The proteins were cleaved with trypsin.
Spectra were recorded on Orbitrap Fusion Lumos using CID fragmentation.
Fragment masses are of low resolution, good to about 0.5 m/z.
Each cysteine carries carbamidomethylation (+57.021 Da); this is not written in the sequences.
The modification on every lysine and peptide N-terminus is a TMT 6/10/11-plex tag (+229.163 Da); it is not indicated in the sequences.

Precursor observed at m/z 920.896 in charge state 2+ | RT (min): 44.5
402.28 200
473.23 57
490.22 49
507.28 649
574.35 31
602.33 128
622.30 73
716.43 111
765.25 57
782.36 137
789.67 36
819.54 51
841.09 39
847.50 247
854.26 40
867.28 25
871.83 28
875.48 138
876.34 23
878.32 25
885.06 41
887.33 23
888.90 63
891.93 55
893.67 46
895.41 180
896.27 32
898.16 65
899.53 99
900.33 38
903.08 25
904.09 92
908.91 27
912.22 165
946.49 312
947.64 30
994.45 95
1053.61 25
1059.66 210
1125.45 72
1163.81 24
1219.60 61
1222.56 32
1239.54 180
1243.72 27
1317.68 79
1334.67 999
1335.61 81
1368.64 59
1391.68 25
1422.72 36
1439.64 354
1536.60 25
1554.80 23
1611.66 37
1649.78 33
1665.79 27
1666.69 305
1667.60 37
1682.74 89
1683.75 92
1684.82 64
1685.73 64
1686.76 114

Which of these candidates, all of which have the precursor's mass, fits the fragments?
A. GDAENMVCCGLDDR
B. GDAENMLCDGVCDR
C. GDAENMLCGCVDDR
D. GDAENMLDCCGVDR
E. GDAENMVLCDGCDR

Answer: E

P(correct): 99%
Labelled peaks:
y4: 507.28
y5: 622.30
y6: 782.36
y7: 895.41
y8: 994.45
y9: 1125.45
y10: 1239.54
y11: 1368.64
y12: 1439.64
y13: 1554.80
b2: 402.28
b3: 473.23
b4: 602.33
b5: 716.43
b6: 847.50
b7: 946.49
b8: 1059.66
b9: 1219.60
b10: 1334.67
b11: 1391.68
b13: 1666.69
y4-NH3: 490.22
y6-NH3: 765.25
y7-NH3: 878.32
y10-NH3: 1222.56
y13-H2O: 1536.60
b10-NH3: 1317.68
b13-NH3: 1649.78
a4: 574.35
a6: 819.54
p-H2O^2: 912.22
y7 13C: 896.27
b7 13C: 947.64
b10 13C: 1335.61
b13 13C: 1667.60